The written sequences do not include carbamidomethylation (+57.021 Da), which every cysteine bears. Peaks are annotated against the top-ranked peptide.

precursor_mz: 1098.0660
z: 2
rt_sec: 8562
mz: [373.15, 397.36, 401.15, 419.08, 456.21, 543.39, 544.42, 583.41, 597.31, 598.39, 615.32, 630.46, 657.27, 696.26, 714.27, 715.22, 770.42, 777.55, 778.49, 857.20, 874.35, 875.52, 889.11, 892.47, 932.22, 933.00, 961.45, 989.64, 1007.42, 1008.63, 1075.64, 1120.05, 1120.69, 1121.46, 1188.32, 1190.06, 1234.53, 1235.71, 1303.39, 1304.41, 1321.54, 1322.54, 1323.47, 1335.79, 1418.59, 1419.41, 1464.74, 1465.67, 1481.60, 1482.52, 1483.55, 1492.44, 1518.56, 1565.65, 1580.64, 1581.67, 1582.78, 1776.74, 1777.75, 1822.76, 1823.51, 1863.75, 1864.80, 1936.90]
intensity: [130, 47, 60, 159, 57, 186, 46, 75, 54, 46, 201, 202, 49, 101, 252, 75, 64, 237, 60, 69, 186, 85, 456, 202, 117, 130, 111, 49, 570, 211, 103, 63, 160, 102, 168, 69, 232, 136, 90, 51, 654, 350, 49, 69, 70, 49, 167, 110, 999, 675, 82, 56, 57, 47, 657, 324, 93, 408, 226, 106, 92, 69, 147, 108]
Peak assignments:
373.15  y3
543.39  y5
630.46  y6
777.55  y7
892.47  y8
1007.42  y9
1120.69  y10
1234.53  y11
1321.54  y12
1481.60  y13
1580.64  y14
1776.74  y16
889.11  y16^2
1863.75  y17
932.22  y17^2
419.08  b4
615.32  b6
714.27  b7
874.35  b8
961.45  b9
1188.32  b11
1303.39  b12
1418.59  b13
1565.65  b14
1822.76  b17
401.15  b4-18
597.31  b6-18
696.26  b7-18
857.20  b8-17
544.42  y5 13C
715.22  b7 13C
778.49  y7 13C
875.52  b8 13C
1235.71  y11 13C
1304.41  b12 13C
1322.54  y12 13C
1419.41  b13 13C
1482.52  y13 13C
1581.67  y14 13C
1777.75  y16 13C
First choice: SMISPVVCSNIDDFSGLIIK - 99%
Modifications: only the fixed ones; Formula: C96H159N23O31S2; Calculated monoisotopic mass: 2194.1014 Da; Explained intensity: 81%; Bonds covered: 13 of 19; From protein: PTS system N-acetylglucosamine-specific EIICBA component (nagE, P09323); Protein's organism: Escherichia coli

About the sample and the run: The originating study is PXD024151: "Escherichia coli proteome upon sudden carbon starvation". The sample was obtained from Escherichia coli. Sample conditions: material: cells. Digest: trypsin. Instrument = LTQ Orbitrap Elite; fragmentation = CID. Fragment masses are of low resolution, good to about 0.5 m/z.